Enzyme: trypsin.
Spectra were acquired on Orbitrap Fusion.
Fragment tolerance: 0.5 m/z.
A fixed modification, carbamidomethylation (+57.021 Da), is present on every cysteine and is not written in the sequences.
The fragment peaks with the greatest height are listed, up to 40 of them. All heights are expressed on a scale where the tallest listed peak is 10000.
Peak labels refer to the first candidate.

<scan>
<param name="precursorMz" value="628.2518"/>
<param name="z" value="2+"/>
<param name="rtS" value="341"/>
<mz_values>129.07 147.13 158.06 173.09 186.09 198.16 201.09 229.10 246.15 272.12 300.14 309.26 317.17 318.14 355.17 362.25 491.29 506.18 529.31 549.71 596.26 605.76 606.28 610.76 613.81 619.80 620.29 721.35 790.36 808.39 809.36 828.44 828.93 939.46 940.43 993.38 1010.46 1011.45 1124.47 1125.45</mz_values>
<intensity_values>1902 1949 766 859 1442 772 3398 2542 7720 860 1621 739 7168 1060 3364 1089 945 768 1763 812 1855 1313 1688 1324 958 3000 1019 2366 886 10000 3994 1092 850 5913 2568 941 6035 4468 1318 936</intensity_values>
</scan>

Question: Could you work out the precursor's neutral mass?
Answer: 1254.489 Da [(m/z − 1.00728) × 2].

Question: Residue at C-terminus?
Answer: Lysine (K)

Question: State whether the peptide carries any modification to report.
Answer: No reportable modification.

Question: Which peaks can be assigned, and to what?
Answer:
- y1-H2O, 129.07
- y1, 147.13
- b2-NH3, 229.10
- b2, 246.15
- b3-NH3, 300.14
- b3, 317.17
- y3, 362.25
- y4, 491.29
- y9++, 506.18
- y5, 606.28
- y6, 721.35
- y7-H2O, 790.36
- y7, 808.39
- y7 13C, 809.36
- y8, 939.46
- y8 13C, 940.43
- y9-NH3, 993.38
- y9, 1010.46
- y9 13C, 1011.45
- y10, 1124.47
- y10 13C, 1125.45

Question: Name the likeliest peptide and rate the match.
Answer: MNAMSDDENTK - 0.99

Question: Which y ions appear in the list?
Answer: y1, y3, y4, y5, y6, y7, y8, y9 and y10.

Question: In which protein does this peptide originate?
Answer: Multicopper oxidase type 3 (Nmar_1136, A9A4Q4), residues 415 to 425.

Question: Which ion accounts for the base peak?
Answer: m/z 808.39 = y7; the last 7 residues (SDDENTK), charge 1+.